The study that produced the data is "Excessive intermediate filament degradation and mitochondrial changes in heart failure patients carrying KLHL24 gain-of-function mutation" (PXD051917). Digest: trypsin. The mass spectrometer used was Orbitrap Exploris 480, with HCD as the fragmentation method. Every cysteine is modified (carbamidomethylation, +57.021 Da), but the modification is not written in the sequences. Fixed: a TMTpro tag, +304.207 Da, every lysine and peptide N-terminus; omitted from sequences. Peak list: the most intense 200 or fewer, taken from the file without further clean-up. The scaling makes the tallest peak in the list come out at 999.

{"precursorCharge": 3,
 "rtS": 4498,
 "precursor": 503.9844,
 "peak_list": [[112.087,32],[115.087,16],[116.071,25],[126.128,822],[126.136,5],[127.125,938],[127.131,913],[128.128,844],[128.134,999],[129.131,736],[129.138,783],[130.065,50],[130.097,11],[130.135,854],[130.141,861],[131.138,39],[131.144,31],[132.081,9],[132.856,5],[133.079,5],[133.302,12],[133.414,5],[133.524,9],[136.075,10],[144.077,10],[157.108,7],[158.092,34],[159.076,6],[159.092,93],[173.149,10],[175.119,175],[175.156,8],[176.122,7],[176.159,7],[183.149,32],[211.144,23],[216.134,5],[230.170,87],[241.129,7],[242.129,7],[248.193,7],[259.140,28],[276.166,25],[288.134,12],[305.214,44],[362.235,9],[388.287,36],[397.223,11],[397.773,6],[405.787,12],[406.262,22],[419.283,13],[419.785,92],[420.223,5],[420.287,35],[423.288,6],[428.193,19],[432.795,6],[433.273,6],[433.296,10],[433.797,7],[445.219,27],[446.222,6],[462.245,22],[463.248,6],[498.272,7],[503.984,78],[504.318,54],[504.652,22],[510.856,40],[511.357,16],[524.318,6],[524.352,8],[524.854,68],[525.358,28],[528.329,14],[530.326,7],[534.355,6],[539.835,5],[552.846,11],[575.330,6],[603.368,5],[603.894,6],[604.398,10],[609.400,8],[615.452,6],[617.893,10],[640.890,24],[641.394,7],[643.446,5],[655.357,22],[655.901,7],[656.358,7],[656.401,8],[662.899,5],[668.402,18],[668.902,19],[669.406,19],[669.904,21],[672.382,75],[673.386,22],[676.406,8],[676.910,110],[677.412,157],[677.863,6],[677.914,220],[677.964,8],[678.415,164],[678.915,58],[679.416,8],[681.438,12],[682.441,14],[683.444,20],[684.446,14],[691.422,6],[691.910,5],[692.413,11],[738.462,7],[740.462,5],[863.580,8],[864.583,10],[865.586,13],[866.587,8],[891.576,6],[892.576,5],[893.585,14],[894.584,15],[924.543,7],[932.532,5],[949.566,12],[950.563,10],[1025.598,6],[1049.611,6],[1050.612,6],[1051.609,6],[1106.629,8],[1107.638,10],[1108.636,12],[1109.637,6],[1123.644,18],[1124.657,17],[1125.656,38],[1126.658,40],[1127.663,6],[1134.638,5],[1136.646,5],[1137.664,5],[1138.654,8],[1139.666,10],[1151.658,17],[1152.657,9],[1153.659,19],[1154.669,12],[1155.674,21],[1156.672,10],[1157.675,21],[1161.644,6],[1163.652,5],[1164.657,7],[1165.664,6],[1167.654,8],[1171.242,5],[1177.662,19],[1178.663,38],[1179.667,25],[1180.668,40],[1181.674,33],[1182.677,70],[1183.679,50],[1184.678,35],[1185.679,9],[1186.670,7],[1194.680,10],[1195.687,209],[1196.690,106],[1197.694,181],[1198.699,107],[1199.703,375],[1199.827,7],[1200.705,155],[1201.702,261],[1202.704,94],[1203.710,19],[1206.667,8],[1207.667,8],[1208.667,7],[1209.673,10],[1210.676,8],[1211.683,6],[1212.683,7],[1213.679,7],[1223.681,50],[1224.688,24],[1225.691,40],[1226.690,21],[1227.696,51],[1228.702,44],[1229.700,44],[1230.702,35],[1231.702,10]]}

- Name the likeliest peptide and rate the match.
  TKPIWTR
Confidence in the match: very strong
Not ruled out: none

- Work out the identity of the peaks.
  175.119 (y1); 276.166 (y2); 462.245 (y3); 575.330 (y4); 672.382 (y5); 552.846 (y6++); 406.262 (b1); 419.785 (b2++); 524.854 (b4++); 617.893 (b5++); 157.108 (y1-H2O); 158.092 (y1-NH3); 259.140 (y2-NH3); 445.219 (y3-NH3); 655.357 (y5-NH3); 503.984 (precursor+++); 112.087 (immonium R-NH3); 159.092 (immonium W); 305.214 (intact tag); 126.128 (reporter); 126.136 (reporter); 127.125 (reporter); 127.131 (reporter); 128.128 (reporter); 128.134 (reporter); 129.131 (reporter); 129.138 (reporter); 130.135 (reporter); 130.141 (reporter); 131.138 (reporter); 131.144 (reporter); 176.122 (y1 isotope); 420.287 (b2++ isotope); 446.222 (y3-NH3 isotope); 463.248 (y3 isotope); 504.318 (precursor+++ isotope); 504.652 (precursor+++ 2nd isotope); 525.358 (b4++ isotope); 656.358 (y5-NH3 isotope); 673.386 (y5 isotope)

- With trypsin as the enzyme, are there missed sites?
  None were missed.

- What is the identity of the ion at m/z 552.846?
  The peak at m/z 552.846 belongs to y6++, i.e. the last 6 residues (KPIWTR), charge 2+.

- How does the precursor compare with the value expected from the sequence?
  Theoretical m/z = 503.9848, thus error = -0.7 ppm.

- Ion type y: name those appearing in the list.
  y1, y2, y3, y4, y5 and y6.